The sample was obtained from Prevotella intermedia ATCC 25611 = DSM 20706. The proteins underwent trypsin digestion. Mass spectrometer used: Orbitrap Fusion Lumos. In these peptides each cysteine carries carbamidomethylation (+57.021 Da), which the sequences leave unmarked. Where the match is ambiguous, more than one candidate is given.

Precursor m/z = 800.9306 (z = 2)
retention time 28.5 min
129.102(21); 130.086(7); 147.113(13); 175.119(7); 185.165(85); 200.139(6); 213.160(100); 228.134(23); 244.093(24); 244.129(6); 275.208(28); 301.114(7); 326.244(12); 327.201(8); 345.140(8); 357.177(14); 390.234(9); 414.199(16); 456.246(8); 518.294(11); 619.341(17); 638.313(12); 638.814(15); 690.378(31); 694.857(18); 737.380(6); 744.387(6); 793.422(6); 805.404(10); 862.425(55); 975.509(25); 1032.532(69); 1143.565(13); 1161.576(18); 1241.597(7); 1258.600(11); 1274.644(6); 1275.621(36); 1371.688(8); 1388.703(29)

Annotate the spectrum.
129.102 [y1-H2O+] | 130.086 [y1-NH3+] | 147.113 [y1+] | 185.165 [a2+] | 200.139 [internal-IN-CO] | 213.160 [b2+] | 228.134 [internal-IN] | 244.093 [internal-NQ[Deamidated]] | 244.129 [internal-DK] | 275.208 [y2+] | 301.114 [internal-NQ[Deamidated]G] | 326.244 [b3+] | 327.201 [internal-VIN] | 345.140 [internal-TQD] | 357.177 [internal-INQ[Deamidated]] | 390.234 [y3+] | 414.199 [internal-INQ[Deamidated]G] | 456.246 [internal-VINQ[Deamidated]] | 518.294 [y4+] | 619.341 [y5+] | 638.313 [y12++] | 638.814 [y12++ 13C] | 690.378 [y6+] | 694.857 [y13++] | 744.387 [y14++] | 805.404 [y7+] | 862.425 [y8+] | 975.509 [y9+] | 1032.532 [y10+] | 1143.565 [y11-H2O+] | 1161.576 [y11+] | 1258.600 [y12-NH3+] | 1275.621 [y12+] | 1388.703 [y13+]

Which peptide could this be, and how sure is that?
{"IVINQ[Deamidated]GLGDATQDKK": "98%"}

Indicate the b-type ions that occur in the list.
b2 and b3.

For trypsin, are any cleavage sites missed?
1 missed, following K14.

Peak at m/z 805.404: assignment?
The peak at m/z 805.404 is y7+: the last 7 residues (DATQDKK), charge 1+.